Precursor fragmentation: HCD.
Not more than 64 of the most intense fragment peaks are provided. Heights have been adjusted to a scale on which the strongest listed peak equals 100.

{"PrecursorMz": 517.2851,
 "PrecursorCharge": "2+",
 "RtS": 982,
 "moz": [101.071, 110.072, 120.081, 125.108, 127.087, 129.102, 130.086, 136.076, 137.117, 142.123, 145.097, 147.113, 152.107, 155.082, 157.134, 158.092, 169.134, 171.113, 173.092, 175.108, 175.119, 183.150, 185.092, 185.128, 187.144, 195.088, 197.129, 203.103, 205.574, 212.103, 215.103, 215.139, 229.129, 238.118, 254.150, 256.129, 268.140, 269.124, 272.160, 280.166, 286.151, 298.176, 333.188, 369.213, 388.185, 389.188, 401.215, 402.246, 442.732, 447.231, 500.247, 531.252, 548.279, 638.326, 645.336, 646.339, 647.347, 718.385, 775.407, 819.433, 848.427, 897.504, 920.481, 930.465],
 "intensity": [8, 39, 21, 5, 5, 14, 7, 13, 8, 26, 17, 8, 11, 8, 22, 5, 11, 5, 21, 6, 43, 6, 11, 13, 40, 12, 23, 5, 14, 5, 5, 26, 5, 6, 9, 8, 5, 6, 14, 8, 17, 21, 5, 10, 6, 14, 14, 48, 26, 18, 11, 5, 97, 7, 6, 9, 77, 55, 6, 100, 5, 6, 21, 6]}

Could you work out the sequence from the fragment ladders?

With m/z 517.2851 and charge 2+, the precursor has a neutral mass of 1032.556 Da.

y ions read from the C-terminal end; the starting point is water plus a proton (19.018):
y1 175.119: +156.101 = R
y3 333.188: +158.069 = maybe A + S, or G + T; order not shown
y4 447.231: +114.043 = N
y5 548.279: +101.048 = T
y6 647.347: +99.068 = V
y7 718.385: +71.038 = A
y8 819.433: +101.048 = T
y9 920.481: +101.048 = T
From the final y ion to the full peptide (MH+): 113.08 = L/I

Reading, N- to C-terminus: LTTAVTN[158.069 Da]R (unresolved stretches are given as masses). Each L may be isoleucine.

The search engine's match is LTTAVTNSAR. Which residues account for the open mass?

158.069: SA, 158.069 by calculation
Whole peptide: calculated 1032.556 Da, measured 1032.556.

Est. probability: 0.99
Fragment matches: y8 819.433, y5 548.279, y6 647.347, y7 718.385, y1 175.119, a2 187.144, b2 215.139, b2-H2O 197.129, int. TA 173.092, b3-H2O 298.176, y9 920.481, y4 447.231, int. TA-CO 145.097, y8-H2O 2+ 401.215, int. TAV 272.160, int. TT-H2O 185.092, b4-H2O 369.213, int. TAV-H2O 254.150, int. TA-H2O 155.082, int. TT-CO 175.108, int. TT 203.103, int. AV 171.113, y1-NH3 158.092, y5-NH3 531.252, y2-NH3 229.129, y3 333.188